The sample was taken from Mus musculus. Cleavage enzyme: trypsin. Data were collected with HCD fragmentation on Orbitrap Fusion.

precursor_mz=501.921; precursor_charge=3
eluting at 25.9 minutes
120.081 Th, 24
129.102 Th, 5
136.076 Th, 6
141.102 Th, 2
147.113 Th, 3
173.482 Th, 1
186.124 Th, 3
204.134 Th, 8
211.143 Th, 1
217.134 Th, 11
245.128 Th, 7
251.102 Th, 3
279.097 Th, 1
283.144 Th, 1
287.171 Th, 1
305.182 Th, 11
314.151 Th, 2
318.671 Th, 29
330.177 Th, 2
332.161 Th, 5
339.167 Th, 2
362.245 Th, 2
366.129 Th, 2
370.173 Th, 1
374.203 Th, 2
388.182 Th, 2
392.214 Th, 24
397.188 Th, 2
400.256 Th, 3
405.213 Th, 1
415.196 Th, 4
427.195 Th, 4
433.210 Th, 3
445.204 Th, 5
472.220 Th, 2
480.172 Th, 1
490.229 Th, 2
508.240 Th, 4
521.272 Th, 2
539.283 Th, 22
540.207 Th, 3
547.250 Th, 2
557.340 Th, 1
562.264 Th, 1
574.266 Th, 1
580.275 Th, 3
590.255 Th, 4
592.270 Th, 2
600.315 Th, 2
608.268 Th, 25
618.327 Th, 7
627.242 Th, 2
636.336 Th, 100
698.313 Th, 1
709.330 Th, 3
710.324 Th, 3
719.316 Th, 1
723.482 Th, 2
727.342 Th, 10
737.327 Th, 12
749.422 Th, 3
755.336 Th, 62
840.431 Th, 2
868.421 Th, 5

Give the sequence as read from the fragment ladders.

Taking the precursor at m/z 501.921 with its charge of 3+, we get a neutral mass of 1502.741 Da.

y series (read from the C-terminus; start 19.018, water plus a proton):
y1 147.113: +128.095 = K
y2 204.134: +57.021 = G
y3 305.182: +101.048 = T
y4 392.214: +87.032 = S
y5 539.283: +147.069 = F
y6 636.336: +97.053 = P
y7 749.422: +113.086 = L/I
Difference between MH+ and the last y ion: 754.33 = an open gap

b ions read from the N-terminal end; the starting point is a proton (1.007):
b? 330.177: +329.170 = an open gap
b? 445.204: +115.027 = D
b? 608.268: +163.064 = Y
b? 755.336: +147.068 = F
b? 868.421: +113.085 = L/I

From these steps alone: [329.170 Da]DYFLPFSTGK. I and L are not distinguished.

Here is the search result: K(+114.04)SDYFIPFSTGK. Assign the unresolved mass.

- K(+114.04)S: calculated 329.170, observed 329.170
Peptide mass: 1502.741 Da (calculated).

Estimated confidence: 99%
Fragment matches: y1 at 147.113, y2 at 204.134, y3 at 305.182, y4 at 392.214, y5 at 539.283, y6 at 636.336, y6++ at 318.671, y7 at 749.422, b2 at 330.177, b3 at 445.204, b4 at 608.268, b5 at 755.336, b6 at 868.421, y1-H2O at 129.102, y2-H2O at 186.124, y3-H2O at 287.171, y4-H2O at 374.203, y5-H2O at 521.272, y6-H2O at 618.327, b3-H2O at 427.195, b4-H2O at 590.255, b5-H2O at 737.327, a4 at 580.275, a5 at 727.342, internal-IP at 211.143, internal-PF-CO at 217.134, internal-PF at 245.128, internal-DY-CO at 251.102, internal-DY at 279.097, internal-PFS-H2O at 314.151, internal-PFS at 332.161, internal-SDY at 366.129, internal-PFST at 433.210, internal-PFSTG at 490.229, imm F at 120.081, imm Y at 136.076